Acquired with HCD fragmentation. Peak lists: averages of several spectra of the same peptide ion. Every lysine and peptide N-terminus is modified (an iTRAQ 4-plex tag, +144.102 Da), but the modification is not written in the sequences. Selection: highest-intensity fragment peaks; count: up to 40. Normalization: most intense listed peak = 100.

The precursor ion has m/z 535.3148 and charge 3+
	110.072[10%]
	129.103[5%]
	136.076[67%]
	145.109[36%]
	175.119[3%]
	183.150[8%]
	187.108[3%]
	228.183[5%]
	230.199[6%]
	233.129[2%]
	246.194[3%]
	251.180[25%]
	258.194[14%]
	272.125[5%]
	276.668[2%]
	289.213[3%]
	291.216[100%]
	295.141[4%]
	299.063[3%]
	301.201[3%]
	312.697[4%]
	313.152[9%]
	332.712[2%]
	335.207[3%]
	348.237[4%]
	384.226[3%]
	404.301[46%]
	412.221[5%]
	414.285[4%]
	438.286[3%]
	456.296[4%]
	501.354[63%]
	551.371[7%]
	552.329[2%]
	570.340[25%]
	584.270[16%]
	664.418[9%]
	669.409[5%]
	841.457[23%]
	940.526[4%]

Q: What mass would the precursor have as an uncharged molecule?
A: The m/z less the proton mass (1.00728), all multiplied by 3, is 1602.923 Da.

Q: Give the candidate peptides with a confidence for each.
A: IPTNVGDVYPLK
P(correct): 99%

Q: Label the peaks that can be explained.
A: y1 (291.216) | imm Y (136.076) | y3 (501.354) | y2 (404.301) | cleaved tag (145.109) | b4 (570.340) | y3^2 (251.180) | b7 (841.457) | PTNVGD internal (584.270) | b1 (258.194) | y4 (664.418) | PTN internal (313.152) | a1 (230.199) | b5 (669.409) | PTNV internal (412.221) | VGD internal (272.125) | b3 (456.296) | PTN-H2O internal (295.141) | b8 (940.526) | b3-H2O (438.286) | b4-H2O (552.329) | y4^2 (332.712)